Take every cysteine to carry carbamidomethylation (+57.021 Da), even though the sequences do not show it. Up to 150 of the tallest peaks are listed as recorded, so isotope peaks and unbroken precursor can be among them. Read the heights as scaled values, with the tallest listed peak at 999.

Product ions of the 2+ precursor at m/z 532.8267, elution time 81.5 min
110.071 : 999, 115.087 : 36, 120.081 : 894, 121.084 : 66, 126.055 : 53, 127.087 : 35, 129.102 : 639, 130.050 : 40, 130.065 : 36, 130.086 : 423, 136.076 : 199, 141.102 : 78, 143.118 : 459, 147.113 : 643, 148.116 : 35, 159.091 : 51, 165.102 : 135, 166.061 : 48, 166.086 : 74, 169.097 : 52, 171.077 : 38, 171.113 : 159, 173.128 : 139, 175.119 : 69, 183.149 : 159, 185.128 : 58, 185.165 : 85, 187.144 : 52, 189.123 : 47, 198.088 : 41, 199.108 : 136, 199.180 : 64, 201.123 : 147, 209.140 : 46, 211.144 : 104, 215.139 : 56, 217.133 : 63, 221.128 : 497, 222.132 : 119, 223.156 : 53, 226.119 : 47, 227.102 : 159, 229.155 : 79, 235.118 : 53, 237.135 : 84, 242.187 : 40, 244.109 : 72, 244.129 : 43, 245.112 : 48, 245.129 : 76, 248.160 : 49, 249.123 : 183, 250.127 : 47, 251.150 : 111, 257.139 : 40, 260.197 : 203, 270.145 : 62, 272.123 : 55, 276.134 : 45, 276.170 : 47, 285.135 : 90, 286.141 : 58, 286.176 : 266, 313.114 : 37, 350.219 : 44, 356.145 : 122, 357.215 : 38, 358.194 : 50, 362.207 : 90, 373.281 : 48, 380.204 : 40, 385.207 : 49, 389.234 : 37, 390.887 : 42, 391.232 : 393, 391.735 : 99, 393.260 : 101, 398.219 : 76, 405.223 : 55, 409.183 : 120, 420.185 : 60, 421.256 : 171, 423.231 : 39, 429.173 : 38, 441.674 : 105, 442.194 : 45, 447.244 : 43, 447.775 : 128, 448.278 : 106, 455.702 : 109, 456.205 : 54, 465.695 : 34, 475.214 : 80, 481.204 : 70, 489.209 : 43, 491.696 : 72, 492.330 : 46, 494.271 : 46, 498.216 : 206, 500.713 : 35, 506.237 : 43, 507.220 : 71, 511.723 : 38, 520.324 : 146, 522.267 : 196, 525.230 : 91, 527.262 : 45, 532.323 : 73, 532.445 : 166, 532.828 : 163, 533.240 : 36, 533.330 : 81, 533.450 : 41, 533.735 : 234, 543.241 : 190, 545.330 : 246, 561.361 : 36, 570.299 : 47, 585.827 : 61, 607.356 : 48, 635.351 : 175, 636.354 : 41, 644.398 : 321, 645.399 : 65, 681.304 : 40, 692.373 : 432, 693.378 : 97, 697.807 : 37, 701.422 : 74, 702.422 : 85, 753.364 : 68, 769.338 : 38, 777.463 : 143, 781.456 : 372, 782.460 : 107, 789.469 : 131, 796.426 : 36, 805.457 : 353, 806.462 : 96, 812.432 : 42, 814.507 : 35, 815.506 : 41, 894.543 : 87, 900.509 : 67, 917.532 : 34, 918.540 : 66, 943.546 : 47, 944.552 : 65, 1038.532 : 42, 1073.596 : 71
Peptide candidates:
- GLLHVGDIIK, secure
Molecular formula: C49H85N13O13
Monoisotopic mass: 1063.6390 Da
Precursor mass error: -0.1 ppm
Precursor neutral mass: 1063.639 Da
Peptide ends: one end was not made by the enzyme
Annotated peaks:
110.071,imm H
147.113,y1
129.102,y1-H2O
143.118,a2
692.373,b7
130.086,y1-NH3
391.232,y7(2+)
781.456,y7
805.457,b8
644.398,y6
545.330,y5
260.197,y2
421.256,b4
532.828,parent(2+)
171.113,b2
520.324,b5
777.463,a8
447.775,y8(2+)
409.183,HVGD internal
782.460,y7 iso1
448.278,y8(2+) iso1
393.260,a4
391.735,y7(2+) iso1
693.378,b7 iso1
806.462,b8 iso1
894.543,y8
533.330,parent(2+) iso1
918.540,b9
645.399,y6 iso1
286.141,GDI internal
272.123,VGD internal
385.207,VGDI internal
373.281,y3
492.330,a5
350.219,LHV internal
242.187,y2-H2O
148.116,y1 iso1

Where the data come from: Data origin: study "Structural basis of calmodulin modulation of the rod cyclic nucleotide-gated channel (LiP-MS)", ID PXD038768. Sample source (organism): Bos taurus. Experimental condition: material: rod outer segment membranes. Protease: trypsin. Recorded with HCD fragmentation (instrument: Orbitrap Exploris 480).